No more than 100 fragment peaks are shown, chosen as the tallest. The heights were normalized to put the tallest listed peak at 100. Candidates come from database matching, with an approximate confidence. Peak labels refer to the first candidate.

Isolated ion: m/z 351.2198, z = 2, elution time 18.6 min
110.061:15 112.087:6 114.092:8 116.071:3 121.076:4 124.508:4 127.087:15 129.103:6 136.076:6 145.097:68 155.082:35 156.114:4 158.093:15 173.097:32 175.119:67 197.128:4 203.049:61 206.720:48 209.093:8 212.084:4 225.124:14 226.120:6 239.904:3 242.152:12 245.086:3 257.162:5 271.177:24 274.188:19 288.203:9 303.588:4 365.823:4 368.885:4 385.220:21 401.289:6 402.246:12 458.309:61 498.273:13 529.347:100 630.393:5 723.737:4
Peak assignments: 175.119 [y1 +R] | 288.203 [y2 +I] | 401.289 [y3 +I] | 458.309 [y4 +G] | 529.347 [y5 +A] | 630.393 [y6 +T] | 158.093 [y1-NH3] | 271.177 [y2-NH3] | 155.082 [b2-H2O] | 226.120 [b3-H2O] | 145.097 [a2] | 242.152 [internal AGI] | 112.087 [imm(R-NH3)]
Leading candidate: ATAGIIR
Est. probability: 0.99
Modified residues: none; Molecular formula: C30H56N10O9; Monoisotopic mass: 700.4232 Da; Error: +2.7 ppm; Share of listed intensity explained: 56%; Bonds covered: 6 of 6; Order taken from the database: none

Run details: Origin (species): Pyrococcus furiosus. The sample: material: His-tag affinity eluate from cell lysate; genotype: His-tagged rpoD (RNA polymerase subunit D); treatment: pulldown bait: His-tagged RNA polymerase; time: 12 hours growth; medium: half-strength SME with yeast extract, peptone, pyruvate; setting: 95 °C, anaerobic. Cleavage enzyme: trypsin. Acquisition was done on Q Exactive HF.